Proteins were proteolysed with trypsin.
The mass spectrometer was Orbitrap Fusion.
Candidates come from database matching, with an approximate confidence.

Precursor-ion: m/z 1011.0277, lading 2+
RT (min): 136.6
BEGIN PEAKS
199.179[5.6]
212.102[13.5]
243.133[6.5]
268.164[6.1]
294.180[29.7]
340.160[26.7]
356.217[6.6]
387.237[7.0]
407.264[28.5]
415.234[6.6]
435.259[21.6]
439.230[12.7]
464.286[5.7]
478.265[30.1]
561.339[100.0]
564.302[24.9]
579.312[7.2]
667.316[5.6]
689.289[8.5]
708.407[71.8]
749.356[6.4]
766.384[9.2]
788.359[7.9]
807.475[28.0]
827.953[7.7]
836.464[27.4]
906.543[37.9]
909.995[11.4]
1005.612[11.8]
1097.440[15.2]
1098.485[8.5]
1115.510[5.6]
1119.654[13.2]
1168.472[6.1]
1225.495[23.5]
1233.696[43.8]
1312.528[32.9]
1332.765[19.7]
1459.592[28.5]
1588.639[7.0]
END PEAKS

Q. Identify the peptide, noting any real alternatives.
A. {"SDFPNQVNNVVVFPGIFK": 0.99}

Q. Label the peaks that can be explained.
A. int(PN) (212.102), int(PGI) (268.164), y2 (294.180), int(PNQ) (340.160), y3 (407.264), int(FPGI) (415.234), int(PNQV) (439.230), y4 (464.286), y5 (561.339), int(PNQVNN) (667.316), b6 (689.289), y6 (708.407), b7 (788.359), y7 (807.475), y15-NH3^2+ (827.953), y15^2+ (836.464), y8 (906.543), y16^2+ (909.995), y9 (1005.612), b10-NH3 (1098.485), b10 (1115.510), y10 (1119.654), y11 (1233.696), y12 (1332.765)

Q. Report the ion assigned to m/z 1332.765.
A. The annotation at m/z 1332.765 is y12, which stands for the last 12 residues (VNNVVVFPGIFK), charge 1+.